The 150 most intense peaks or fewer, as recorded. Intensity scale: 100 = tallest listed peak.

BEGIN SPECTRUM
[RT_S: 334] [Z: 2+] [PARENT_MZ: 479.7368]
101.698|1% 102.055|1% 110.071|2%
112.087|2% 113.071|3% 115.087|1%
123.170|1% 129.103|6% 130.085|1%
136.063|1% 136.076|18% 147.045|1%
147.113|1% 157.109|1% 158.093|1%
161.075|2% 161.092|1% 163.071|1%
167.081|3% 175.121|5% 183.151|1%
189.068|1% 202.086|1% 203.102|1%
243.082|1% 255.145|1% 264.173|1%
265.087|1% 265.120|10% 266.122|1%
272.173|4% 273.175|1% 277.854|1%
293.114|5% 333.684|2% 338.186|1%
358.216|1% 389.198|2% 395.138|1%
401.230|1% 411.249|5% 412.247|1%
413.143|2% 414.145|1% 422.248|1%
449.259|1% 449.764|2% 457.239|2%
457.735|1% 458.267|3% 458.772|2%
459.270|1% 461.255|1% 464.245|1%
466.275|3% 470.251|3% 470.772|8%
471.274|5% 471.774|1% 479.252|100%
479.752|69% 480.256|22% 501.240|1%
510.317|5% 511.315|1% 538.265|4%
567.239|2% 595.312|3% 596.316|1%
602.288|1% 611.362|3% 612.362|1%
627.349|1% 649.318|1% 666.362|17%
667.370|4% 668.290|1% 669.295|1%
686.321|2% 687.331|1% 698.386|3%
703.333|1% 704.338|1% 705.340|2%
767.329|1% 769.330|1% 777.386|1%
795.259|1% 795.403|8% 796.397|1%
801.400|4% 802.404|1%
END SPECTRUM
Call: YEAEYRK 99%
PTMs: none; Mass error: +3.6 ppm; Cleavages seen: 5 of 6; From protein: Histidinol-phosphate aminotransferase (hisC, A0A8S0W986); Protein's organism: Acididesulfobacillus acetoxydans; Observed mass: 957.459 Da; Residues the ladder does not order: Y5-R6
Annotation: 102.055 [imm E], 112.087 [imm R-17], 129.103 [y1-18], 130.085 [y1-17], 136.076 [imm Y], 147.113 [y1], 265.120 [a2], 266.122 [a2+i], 293.114 [b2], 333.684 [y5^2], 389.198 [y6-18^2], 449.259 [y3-17], 466.275 [y3], 595.312 [y4], 596.316 [y4+i], 649.318 [y5-17], 666.362 [y5], 667.370 [y5+i], 777.386 [y6-18], 795.403 [y6]

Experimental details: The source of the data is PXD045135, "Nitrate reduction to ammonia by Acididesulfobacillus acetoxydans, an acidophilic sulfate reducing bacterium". The sample was obtained from Acididesulfobacillus acetoxydans. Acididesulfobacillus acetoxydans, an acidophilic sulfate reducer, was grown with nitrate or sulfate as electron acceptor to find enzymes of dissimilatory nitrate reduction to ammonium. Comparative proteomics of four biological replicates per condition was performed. Sample details: strain: DSM 29876; material: cells; medium: anoxic basal medium with glycerol and yeast extract; time: mid-exponential phase; treatment: nitrate as electron acceptor (20 mM nitrate). Proteolytic enzyme: trypsin. Tandem mass spectra were obtained on Orbitrap Exploris 480 by means of HCD fragmentation.